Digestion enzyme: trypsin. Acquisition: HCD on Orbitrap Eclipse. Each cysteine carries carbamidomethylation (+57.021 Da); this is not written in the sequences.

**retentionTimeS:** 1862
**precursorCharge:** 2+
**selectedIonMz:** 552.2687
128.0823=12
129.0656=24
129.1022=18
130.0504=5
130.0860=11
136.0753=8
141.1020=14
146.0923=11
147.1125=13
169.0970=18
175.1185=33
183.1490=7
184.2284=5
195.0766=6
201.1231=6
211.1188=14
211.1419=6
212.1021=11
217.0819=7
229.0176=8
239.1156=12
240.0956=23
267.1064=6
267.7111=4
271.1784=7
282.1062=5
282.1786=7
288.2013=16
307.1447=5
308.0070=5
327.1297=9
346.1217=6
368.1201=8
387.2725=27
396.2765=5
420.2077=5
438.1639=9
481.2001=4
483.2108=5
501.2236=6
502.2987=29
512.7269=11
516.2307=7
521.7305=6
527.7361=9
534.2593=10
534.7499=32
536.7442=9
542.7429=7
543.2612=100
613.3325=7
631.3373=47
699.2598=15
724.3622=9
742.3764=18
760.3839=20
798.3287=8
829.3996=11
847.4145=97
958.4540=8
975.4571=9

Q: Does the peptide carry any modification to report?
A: None.

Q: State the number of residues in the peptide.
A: Number of residues: 9.

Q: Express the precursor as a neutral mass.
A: Taking the proton mass 1.00728 off the m/z and then multiplying by 2 gives 1102.523 Da.

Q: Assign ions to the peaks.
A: 175.1185 y1 | 288.2013 y2 | 387.2725 y3 | 502.2987 y4 | 631.3373 y5 | 760.3839 y6 | 847.4145 y7 | 975.4571 y8 | 271.1784 y2-NH3 | 613.3325 y5-H2O | 742.3764 y6-H2O | 829.3996 y7-H2O | 958.4540 y8-NH3 | 239.1156 b2-H2O | 240.0956 b2-NH3 | 327.1297 b3-NH3 | 699.2598 b6-H2O | 798.3287 b7-H2O | 543.2612 p-H2O^2+ | 217.0819 int SE | 346.1217 int SEE

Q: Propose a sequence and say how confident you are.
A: QQSEEDVLR, 99%

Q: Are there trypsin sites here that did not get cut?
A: Zero missed sites.

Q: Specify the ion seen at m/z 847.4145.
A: Peak m/z 847.4145 -> y7: the last 7 residues (SEEDVLR), charge 1+.

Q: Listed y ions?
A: y1, y2, y3, y4, y5, y6, y7 and y8.